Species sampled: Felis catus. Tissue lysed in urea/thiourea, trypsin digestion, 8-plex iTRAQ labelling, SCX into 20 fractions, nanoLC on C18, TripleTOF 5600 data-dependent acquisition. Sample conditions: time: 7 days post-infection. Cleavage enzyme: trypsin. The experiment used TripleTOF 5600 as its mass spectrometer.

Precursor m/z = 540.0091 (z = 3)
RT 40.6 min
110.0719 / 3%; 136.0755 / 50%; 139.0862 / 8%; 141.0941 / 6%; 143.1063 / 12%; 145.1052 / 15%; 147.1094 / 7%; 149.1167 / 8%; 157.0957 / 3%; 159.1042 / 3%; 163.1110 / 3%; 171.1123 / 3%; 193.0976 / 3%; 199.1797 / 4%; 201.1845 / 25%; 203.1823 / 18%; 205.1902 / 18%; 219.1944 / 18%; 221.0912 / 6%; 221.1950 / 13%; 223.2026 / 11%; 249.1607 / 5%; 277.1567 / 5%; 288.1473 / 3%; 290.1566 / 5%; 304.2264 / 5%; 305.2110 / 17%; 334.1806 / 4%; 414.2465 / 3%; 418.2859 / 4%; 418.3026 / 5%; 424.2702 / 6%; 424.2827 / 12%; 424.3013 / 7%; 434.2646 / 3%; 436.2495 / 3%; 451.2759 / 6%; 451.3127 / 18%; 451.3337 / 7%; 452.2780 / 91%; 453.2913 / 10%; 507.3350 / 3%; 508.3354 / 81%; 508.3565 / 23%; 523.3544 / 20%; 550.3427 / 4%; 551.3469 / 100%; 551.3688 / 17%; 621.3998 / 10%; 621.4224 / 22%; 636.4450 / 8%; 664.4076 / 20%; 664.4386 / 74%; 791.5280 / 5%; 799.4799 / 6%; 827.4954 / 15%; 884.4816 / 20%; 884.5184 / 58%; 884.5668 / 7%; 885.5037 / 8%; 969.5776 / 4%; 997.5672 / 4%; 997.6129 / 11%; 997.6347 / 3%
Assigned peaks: 551.35 (b2), 452.28 (b1), 508.34 (y2), 664.44 (b3), 884.52 (b5), 136.08 (Y immonium), 621.42 (y3), 523.35 (a2), 451.31 (y1), 305.21 (tag ion), 827.50 (b4), 424.28 (a1), 997.61 (b6), 636.45 (a3), 221.09 (internal-YG), 249.16 (internal-LY-CO), 791.53 (y5), 277.16 (internal-LY), 171.11 (internal-GL), 193.10 (internal-YG-CO)
Hits:
- [iTRAQ8plex]-FVLYGLLGK[iTRAQ8plex] | 99%
Intensity explained: 62%
Cleavages seen: 8 of 8
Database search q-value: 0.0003
Neutral mass: 1617.005 Da
Order not fixed by the main ion series: none